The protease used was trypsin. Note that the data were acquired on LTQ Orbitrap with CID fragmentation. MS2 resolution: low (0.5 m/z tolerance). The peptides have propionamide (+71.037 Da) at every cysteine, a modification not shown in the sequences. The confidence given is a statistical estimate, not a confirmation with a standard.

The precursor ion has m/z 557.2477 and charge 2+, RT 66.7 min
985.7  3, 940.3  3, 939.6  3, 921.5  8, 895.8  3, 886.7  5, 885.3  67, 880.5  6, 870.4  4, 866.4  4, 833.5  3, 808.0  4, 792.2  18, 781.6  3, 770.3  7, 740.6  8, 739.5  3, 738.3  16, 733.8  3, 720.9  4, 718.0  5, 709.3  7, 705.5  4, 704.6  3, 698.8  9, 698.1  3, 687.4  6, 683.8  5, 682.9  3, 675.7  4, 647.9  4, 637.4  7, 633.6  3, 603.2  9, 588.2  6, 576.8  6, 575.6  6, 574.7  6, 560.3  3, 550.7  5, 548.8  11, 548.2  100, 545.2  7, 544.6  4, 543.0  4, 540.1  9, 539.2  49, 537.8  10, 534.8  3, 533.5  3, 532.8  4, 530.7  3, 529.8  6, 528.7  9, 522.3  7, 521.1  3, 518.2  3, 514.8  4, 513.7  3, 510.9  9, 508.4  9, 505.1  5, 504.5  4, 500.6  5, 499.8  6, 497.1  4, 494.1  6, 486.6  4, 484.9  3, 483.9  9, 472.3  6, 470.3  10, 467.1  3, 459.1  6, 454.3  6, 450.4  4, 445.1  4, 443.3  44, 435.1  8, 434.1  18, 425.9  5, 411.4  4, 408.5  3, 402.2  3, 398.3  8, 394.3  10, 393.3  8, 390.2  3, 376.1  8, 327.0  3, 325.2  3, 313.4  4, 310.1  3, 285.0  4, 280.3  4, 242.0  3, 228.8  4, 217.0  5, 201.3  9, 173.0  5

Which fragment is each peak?
393.3,y3
738.3,y6
885.3,y7
443.3,y7(2+)
376.1,b3
792.2,b7
434.1,y7-18(2+)
459.1,b4-18
588.2,b5-18
548.2,precursor-18(2+)

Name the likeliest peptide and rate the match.
DIM(ox)TEDAFR, secure

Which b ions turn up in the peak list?
b3 and b7.

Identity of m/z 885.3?
Ion: y7. m/z: 885.3. Corresponds to the last 7 residues (MTEDAFR), charge 1+.

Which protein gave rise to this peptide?
Dihydroxy-acid dehydratase (ilvD, A0A4P9C8D8), residues 247 to 255.

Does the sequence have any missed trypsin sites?
No missed sites.